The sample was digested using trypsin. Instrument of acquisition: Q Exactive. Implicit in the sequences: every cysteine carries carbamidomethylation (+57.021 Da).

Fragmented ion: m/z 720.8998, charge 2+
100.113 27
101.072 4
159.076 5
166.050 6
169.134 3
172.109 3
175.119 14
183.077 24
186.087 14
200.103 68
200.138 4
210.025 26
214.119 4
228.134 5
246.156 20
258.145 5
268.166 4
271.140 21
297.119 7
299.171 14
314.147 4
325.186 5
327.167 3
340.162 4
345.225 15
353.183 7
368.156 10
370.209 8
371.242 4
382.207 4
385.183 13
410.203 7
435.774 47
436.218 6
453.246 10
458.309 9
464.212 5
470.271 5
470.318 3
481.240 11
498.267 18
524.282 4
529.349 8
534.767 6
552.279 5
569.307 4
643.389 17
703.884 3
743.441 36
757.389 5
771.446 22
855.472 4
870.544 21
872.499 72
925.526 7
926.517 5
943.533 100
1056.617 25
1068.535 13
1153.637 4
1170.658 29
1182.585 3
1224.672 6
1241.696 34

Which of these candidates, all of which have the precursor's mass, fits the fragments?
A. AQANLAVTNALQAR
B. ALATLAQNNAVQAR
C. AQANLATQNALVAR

C, that is, AQANLATQNALVAR. The b and y ions that match come to 12 for A, 2 for B and 17 for C.

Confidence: 99%
Fragment assignments:
175.119  y1+
246.156  y2+
345.225  y3+
458.309  y4+
529.349  y5+
643.389  y6+
771.446  y7+
872.499  y8+
943.533  y9+
1056.617  y10+
1170.658  y11+
1241.696  y12+
200.103  b2+
271.140  b3+
385.183  b4+
498.267  b5+
569.307  b6+
855.472  y8-NH3+
925.526  y9-H2O+
1153.637  y11-NH3+
1224.672  y12-NH3+
183.077  b2-NH3+
368.156  b4-NH3+
481.240  b5-NH3+
552.279  b6-NH3+
172.109  a2+
470.271  a5+
186.087  int(AN)
200.138  int(NL-CO)
228.134  int(NL)
299.171  int(ANL)
314.147  int(QAN)
370.209  int(ANLA)
101.072  imm Q